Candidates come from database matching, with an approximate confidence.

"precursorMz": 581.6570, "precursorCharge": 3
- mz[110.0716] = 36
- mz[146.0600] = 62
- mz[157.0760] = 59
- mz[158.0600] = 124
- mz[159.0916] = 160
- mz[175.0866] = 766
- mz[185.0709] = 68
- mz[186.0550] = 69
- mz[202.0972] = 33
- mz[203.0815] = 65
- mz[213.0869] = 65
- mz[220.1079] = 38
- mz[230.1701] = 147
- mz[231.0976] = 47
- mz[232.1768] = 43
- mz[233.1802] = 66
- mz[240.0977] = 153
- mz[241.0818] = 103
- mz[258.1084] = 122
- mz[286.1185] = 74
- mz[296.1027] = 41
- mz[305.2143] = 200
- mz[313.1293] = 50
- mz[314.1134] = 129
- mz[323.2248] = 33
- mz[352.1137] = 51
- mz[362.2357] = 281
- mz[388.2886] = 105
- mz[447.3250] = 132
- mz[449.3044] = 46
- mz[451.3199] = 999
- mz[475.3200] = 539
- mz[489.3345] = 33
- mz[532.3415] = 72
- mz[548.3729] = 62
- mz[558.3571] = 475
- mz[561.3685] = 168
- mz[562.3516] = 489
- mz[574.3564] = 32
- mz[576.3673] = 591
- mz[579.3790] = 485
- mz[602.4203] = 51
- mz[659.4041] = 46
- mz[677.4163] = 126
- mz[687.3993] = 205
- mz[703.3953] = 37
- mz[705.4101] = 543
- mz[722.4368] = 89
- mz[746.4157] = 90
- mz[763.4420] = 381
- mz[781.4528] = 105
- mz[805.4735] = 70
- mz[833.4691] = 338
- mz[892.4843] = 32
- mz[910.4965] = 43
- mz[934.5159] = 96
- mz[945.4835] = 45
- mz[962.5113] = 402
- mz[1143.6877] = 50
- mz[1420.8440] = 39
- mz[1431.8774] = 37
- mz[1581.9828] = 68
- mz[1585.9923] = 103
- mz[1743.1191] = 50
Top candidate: [TMTpro]-GLTEQEW[Oxidation]QK[TMTpro]
Est. probability: 0.90
Elemental formula: C65[13C]14H125N15[15N]4O24 | Calculated mass: 1741.9496 Da | Intensity explained: 71% | Backbone bonds with an ion: 8 of 8 | Source protein: Myoglobin (MB, A0A9F2N9H4) | Position in protein: 2-10 | Precursor neutral mass: 1741.949 Da | Order not fixed by the main ion series: none
Peak identities:
159.0916,Imm-W
213.0869,internal TE-H2O
231.0976,internal TE
240.0977,internal EQ-H2O
258.1084,internal EQ
305.2143,tag ion
362.2357,b1
447.3250,a2
451.3199,y1
475.3200,b2
548.3729,a3
558.3571,b3-H2O
561.3685,y2-H2O
562.3516,y2-NH3
576.3673,b3
579.3790,y2
677.4163,a4
687.3993,b4-H2O
705.4101,b4
763.4420,y3-H2O
781.4528,y3
805.4735,a5
833.4691,b5
892.4843,y4-H2O
910.4965,y4
934.5159,a6
945.4835,b6-NH3
962.5113,b6

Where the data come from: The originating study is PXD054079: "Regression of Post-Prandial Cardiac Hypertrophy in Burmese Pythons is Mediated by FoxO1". Sample organism: Python bivittatus. Sample conditions: material: heart ventricle tissue; mixed: pooled feeding timepoints (TMT multiplex). Digestion enzyme: trypsin. Acquisition was done on Q Exactive HF-X. Fragment m/z values are singly charged equivalents where a charge could be assigned, and as recorded otherwise.